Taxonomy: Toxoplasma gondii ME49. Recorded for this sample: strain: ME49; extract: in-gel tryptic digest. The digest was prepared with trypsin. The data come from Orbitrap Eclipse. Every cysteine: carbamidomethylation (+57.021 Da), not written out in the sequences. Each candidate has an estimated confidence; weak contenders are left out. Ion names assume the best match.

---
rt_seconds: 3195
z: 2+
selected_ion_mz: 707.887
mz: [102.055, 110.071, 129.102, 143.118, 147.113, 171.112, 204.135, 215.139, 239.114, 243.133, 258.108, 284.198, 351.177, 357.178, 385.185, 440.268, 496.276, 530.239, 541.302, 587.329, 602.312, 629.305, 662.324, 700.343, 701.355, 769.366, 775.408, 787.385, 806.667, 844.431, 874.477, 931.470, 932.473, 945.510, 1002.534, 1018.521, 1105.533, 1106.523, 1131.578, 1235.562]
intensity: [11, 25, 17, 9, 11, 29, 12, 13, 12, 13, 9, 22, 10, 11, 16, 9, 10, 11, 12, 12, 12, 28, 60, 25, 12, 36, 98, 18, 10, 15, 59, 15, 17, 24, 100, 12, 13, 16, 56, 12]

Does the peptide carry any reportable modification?
The answer is no.

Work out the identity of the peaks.
y_6+ at 662.324; y_7+ +L at 775.408; y_8+ +V at 874.477; y_9+ +A at 945.510; y_10+ +G at 1002.534; y_11+ +E at 1131.578; b_2+ +VA at 171.112; b_3+ +L at 284.198; b_6+ +EGA at 541.302; a_2+ at 143.118; int. LE-CO at 215.139; int. LE at 243.133; int. EGA at 258.108; int. EGAV at 357.178; immonium E at 102.055

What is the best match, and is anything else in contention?
VALEGAVLSNAQSR, probability 99%